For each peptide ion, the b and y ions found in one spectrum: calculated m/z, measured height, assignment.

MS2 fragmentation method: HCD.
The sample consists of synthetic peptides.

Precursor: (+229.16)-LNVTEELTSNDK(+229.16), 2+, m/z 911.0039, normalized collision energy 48
343.254   67 [b1]
376.276   53 [y1]
457.297   100 [b2]
491.303   6 [y2]
556.366   21 [b3]
605.346   6 [y3]
657.413   16 [b4]
692.378   7 [y4]
786.456   18 [b5]
793.425   4 [y5]
915.498   13 [b6]

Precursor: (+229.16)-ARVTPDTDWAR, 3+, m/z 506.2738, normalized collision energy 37
175.119   77 [y1]
229.158   21 [b2(2+)]
246.156   5 [y2]
301.207   6 [b1]
430.698   9 [y7(2+)]
432.235   73 [y3]
435.256   41 [b6(2+)]
485.780   5 [b7(2+)]
543.293   100 [b8(2+)]
547.262   11 [y4]
636.333   12 [b9(2+)]
648.310   52 [y5]
671.851   8 [b10(2+)]
763.337   28 [y6]
860.390   45 [y7]
869.504   6 [b6]
961.437   6 [y8]
1060.506   5 [y9]
1085.579   18 [b8]

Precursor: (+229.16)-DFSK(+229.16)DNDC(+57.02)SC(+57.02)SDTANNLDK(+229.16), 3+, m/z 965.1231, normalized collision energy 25
345.197   23 [b1]
376.276   60 [y1]
491.303   16 [y2]
526.295   79 [b5(2+)]
583.316   8 [b6(2+)]
640.830   100 [b7(2+)]
718.430   11 [y4]
720.845   16 [b8(2+)]
764.361   13 [b9(2+)]
832.473   20 [y5]
844.376   15 [b10(2+)]
887.892   10 [b11(2+)]
903.510   17 [y6]
945.406   88 [b12(2+)]
995.930   14 [b13(2+)]
1004.557   57 [y7]
1031.448   34 [b14(2+)]
1088.470   12 [b15(2+)]
1145.491   23 [b16(2+)]
1202.033   28 [b17(2+)]
1206.616   11 [y9]
1259.547   69 [b18(2+)]
1275.086   19 [y18(2+)]
1613.710   20 [y12]

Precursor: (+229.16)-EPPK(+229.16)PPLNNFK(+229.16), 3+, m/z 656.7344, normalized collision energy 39
359.213   100 [b1]
376.276   19 [y1]
455.792   47 [b4(2+)]
481.287   5 [y6(2+)]
504.318   5 [b5(2+)]
523.344   12 [y2]
529.813   36 [y7(2+)]
609.387   7 [b7(2+)]
637.387   12 [y3]
666.408   7 [b8(2+)]
708.442   10 [y8(2+)]
723.429   5 [b9(2+)]
751.430   17 [y4]
756.969   19 [y9(2+)]
796.964   8 [b10(2+)]
805.495   82 [y10(2+)]
864.514   5 [y5]
910.576   5 [b4]
961.567   16 [y6]
1058.620   41 [y7]